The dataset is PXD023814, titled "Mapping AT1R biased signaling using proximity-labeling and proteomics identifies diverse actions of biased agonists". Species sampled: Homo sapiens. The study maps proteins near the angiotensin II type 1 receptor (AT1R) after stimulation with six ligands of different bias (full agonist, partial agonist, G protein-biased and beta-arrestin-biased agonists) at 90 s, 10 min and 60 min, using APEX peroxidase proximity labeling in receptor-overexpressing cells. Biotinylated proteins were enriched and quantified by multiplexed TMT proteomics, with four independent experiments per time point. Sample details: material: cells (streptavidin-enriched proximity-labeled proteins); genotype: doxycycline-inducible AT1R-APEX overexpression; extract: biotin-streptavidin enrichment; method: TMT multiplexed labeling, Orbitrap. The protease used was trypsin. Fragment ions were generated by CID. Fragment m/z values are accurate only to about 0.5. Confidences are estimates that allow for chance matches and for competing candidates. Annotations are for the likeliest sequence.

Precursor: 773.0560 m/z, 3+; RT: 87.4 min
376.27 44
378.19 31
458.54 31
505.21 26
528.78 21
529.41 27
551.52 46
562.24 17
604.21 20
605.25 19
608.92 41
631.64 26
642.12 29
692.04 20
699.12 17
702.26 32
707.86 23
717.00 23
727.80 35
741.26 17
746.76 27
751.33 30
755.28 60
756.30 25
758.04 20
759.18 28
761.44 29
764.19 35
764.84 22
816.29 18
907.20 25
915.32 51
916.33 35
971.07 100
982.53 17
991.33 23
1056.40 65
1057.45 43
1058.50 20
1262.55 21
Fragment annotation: 759.18 [y6] | 1056.40 [y9] | 528.78 [y9 2+] | 608.92 [y10 2+] | 702.26 [y11 2+] | 751.33 [y12 2+] | 816.29 [b5] | 915.32 [b6] | 631.64 [b8 2+] | 741.26 [y6-H2O] | 916.33 [b6 iso1] | 1057.45 [y9 iso1]
Call: [TMT6plex]-C[Carbamidomethyl]LIAEVWC[Carbamidomethyl]PEADLQDLR (90%)
Mods: a TMT 6/10/11-plex tag on the N-terminus, carbamidomethylation on C1 and carbamidomethylation on C8 | Chemical formula: C98[13C]4H162N25[15N]O31S2 | Calculated mass: 2316.1445 Da | Precursor mass error: +0.7 ppm | Bonds covered: 5 of 16 | From protein: V-type proton ATPase 116 kDa subunit a 2 (ATP6V0A2, Q9Y487) | Organism: Homo sapiens | Order not shown by the fragments: C1-E5, P9-A11, D12-R17